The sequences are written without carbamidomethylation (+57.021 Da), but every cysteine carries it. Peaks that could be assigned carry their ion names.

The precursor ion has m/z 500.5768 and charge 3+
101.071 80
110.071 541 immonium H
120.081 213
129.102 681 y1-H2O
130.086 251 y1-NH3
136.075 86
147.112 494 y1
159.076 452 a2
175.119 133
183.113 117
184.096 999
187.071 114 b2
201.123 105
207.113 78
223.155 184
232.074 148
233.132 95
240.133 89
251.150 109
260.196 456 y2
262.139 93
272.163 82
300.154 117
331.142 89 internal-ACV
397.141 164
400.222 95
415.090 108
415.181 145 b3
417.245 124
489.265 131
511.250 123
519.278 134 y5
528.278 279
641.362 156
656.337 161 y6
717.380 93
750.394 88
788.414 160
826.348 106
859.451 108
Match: DAK[Succinyl]ACVVHGSDLK
Confidence: high, 99%
PTMs: succinylation on K3
Molecular formula: C62H102N18O23S
Calculated monoisotopic mass: 1498.7086 Da
Matched intensity: 44%
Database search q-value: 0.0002
Species: Mus musculus
Precursor neutral mass: 1498.709 Da
Stretches of unproven order: D1-A2, A4-V7, G9-D11

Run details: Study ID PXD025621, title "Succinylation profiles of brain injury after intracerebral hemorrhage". The sample material stems from Mus musculus. Recorded for this sample: strain: C57BL/6; material: brain tissue; treatment: sham (saline injection); time: 3 days after surgery; extract: succinyllysine-enriched peptides. The digest was prepared with trypsin. The mass spectrometer used was Q Exactive HF, with HCD as the fragmentation method.